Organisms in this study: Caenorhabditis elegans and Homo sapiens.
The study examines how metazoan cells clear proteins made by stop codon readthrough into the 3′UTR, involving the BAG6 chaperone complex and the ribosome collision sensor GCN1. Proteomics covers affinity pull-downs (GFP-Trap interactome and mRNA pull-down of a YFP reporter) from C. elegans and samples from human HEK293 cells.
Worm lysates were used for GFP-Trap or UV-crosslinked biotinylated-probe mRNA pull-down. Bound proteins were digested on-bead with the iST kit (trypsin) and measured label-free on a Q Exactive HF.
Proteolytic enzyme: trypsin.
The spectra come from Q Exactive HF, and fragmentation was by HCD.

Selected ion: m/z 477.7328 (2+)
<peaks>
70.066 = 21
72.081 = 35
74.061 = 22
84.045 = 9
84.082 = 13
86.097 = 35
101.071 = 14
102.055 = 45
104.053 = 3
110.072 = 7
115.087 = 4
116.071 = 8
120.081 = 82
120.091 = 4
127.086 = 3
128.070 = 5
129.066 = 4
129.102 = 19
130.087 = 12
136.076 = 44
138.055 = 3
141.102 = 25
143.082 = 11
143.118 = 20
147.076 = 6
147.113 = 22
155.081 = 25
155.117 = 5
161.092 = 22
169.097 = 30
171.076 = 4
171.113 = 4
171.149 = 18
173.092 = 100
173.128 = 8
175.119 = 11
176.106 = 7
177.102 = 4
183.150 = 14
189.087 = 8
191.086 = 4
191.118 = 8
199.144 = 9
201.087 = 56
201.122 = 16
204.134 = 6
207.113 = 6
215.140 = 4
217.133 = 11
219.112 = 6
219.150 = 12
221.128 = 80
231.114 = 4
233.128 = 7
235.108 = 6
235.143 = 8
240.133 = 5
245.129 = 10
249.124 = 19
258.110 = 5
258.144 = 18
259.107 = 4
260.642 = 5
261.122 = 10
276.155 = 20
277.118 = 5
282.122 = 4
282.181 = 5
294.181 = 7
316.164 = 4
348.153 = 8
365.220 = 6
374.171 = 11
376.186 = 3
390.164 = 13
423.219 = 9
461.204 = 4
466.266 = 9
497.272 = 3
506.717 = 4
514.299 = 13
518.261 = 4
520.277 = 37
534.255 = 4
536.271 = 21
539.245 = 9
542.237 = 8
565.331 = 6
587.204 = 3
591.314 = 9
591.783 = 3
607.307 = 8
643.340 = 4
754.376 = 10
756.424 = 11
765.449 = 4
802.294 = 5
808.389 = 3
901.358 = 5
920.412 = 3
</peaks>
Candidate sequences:
- AEFAP(+15.99)FEK, 70%
Neutral mass: 953.451 Da
Peaks accounted for: 70.066 -> Imm-P | 84.045 -> Imm-E-18 | 84.082 -> Imm-K-17 | 102.055 -> Imm-E | 120.081 -> Imm-F | 129.102 -> y1-18 | 130.087 -> y1-17 | 147.113 -> y1 | 173.092 -> a2 | 201.087 -> b2 | 258.144 -> y2-18 | 276.155 -> y2 | 348.153 -> b3 | 390.164 -> int(P(+15.99)FE) | 423.219 -> y3 | 461.204 -> int(EFAP(+15.99)) | 518.261 -> y4-18 | 536.271 -> y4 | 607.307 -> y5 | 754.376 -> y6